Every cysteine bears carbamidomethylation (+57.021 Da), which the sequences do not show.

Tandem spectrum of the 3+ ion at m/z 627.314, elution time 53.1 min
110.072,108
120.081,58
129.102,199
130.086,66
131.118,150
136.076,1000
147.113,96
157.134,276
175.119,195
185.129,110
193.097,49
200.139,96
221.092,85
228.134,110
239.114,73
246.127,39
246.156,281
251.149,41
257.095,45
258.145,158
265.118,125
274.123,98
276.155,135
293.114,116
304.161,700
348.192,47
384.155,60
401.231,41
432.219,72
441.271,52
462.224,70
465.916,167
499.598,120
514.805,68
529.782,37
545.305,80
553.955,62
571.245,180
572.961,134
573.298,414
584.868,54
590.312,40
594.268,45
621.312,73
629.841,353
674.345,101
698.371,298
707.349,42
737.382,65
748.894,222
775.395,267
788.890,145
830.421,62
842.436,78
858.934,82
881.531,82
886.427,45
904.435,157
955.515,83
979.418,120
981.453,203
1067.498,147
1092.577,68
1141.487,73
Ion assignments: y1 (175.119); y2 (304.161); y6^2 (401.231); y9^2 (529.782); y10^2 (573.298); y11^2 (629.841); y12^2 (698.371); y13^2 (748.894); y13^3 (499.598); y14^2 (830.421); y14^3 (553.955); y15^2 (858.934); y15^3 (572.961); b2 (221.092); b3 (384.155); b14^2 (788.890); a2 (193.097); precursor-H2O^3 (621.312); int. TH (239.114); int. HL (251.149); int. YT (265.118); imm H (110.072); imm Y (136.076)
Suggested sequence: YGYTHLSAGELLRDER
Match probability: 0.99
Next best: -
Modified residues: none | Molecular formula: C82H126N24O27 | Calculated mass: 1878.9224 Da | Cleavages seen: 10 of 15 | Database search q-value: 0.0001 | Source protein: UMP-CMP kinase (CMPK1, P30085) | Position in protein: 27-42 | Protein's organism: Homo sapiens

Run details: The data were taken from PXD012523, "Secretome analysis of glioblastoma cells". The sample analysed here came from Homo sapiens. Conditions of this sample: strain: LN308 glioblastoma cell line; material: conditioned medium (secretome); medium: serum-free DMEM; extract: ethanol-precipitated proteins, tryptic digest. Digestion was done with trypsin. Instrument: Q Exactive; fragmentation: HCD.